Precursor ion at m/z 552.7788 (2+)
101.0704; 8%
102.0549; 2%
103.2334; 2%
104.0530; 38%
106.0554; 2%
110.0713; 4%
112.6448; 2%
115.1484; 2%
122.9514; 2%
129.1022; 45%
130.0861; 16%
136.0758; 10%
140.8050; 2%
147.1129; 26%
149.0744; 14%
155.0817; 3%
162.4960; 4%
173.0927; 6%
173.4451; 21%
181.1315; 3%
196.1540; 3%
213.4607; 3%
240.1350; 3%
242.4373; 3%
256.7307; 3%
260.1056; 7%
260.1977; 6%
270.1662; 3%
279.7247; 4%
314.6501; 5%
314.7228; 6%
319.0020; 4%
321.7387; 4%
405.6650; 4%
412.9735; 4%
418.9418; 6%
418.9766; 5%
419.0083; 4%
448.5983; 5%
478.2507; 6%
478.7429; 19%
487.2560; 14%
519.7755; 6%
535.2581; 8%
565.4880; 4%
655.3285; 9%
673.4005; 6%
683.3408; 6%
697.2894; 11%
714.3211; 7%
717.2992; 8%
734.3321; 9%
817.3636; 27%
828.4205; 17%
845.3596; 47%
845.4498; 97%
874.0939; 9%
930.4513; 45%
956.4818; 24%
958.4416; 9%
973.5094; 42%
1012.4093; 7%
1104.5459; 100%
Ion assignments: 147.1129 y1 +K | 260.1977 y2 +L | 673.4005 y5 +REQ | 845.4498 y7 +GD | 973.5094 y8 +Q | 487.2560 y8^2 | 260.1056 b2 +MQ | 717.2992 b6 | 845.3596 b7 +Q | 958.4416 b8 +L | 129.1022 y1-18 | 130.0861 y1-17 | 828.4205 y7-17 | 956.4818 y8-17 | 478.2507 y8-18^2 | 478.7429 y8-17^2 | 817.3636 a7 | 930.4513 a8 | 1104.5459 precursor | 101.0704 immonium Q | 102.0549 immonium E | 104.0530 immonium M
Peptide call: MQGDREQLK (confidence 0.99)
Chemical formula: C44H77N15O16S
Calculated monoisotopic mass: 1103.5393 Da
Precursor mass error: +3.4 ppm
Bond coverage: 6 of 8
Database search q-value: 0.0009
Organism: Homo sapiens
Neutral mass: 1103.543 Da
Residues the ladder does not order: G3-D4, R5-E6

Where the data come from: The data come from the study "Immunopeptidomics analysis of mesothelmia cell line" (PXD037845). Sample origin: Homo sapiens. No enzymatic digestion preceded the measurement of these peptides. Source instrument: Orbitrap Fusion.